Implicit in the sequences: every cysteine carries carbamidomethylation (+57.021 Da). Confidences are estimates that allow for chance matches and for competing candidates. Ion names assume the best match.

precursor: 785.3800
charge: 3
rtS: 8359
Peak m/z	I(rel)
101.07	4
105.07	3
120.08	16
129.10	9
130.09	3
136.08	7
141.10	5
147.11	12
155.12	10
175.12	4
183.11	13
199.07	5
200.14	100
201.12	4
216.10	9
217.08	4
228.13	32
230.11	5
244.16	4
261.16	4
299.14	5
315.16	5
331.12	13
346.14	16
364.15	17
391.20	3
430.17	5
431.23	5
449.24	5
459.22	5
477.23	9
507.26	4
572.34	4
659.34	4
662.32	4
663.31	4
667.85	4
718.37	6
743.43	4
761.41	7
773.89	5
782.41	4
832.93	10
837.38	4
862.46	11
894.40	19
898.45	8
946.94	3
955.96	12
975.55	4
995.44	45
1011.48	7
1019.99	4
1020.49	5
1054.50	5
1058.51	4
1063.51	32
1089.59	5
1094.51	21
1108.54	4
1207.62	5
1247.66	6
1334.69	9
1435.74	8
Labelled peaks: 101.07 = Q immonium | 129.10 = y1-18 | 130.09 = y1-17 | 147.11 = y1 | 183.11 = internal IS-18 | 199.07 = internal SE-18 | 200.14 = a2 | 201.12 = internal IS | 216.10 = internal SQ | 217.08 = internal SE | 228.13 = b2 | 230.11 = internal TQ | 315.16 = b3 | 331.12 = internal SQD | 659.34 = y12-17^2 | 667.85 = y12^2 | 718.37 = y13^2 | 761.41 = y6 | 773.89 = y14-17^2 | 782.41 = y14^2 | 832.93 = y15^2 | 862.46 = y7 | 898.45 = y16^2 | 946.94 = y17-18^2 | 955.96 = y17^2 | 975.55 = y8 | 1011.48 = y18-17^2 | 1019.99 = y18^2 | 1020.49 = y18^2 13C | 1054.50 = y19-18^2 | 1063.51 = y19^2 | 1089.59 = y9 | 1247.66 = y11 | 1334.69 = y12 | 1435.74 = y13
Suggested sequence: NISQDMTQTSGTNLTSEELRK isolated at M+1 (high, 90%)
Theoretical neutral mass: 2352.1227 Da; Explained intensity: 61%; Protein match: Ataxin-3 (ATXN3, P54252); Species: Homo sapiens; Neutral mass: 2353.118 Da (M+1 peak)

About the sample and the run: Sample from Homo sapiens. The sample: material: cell line; strain: TYKNUCP. Digest: trypsin. Fragmentation used: HCD.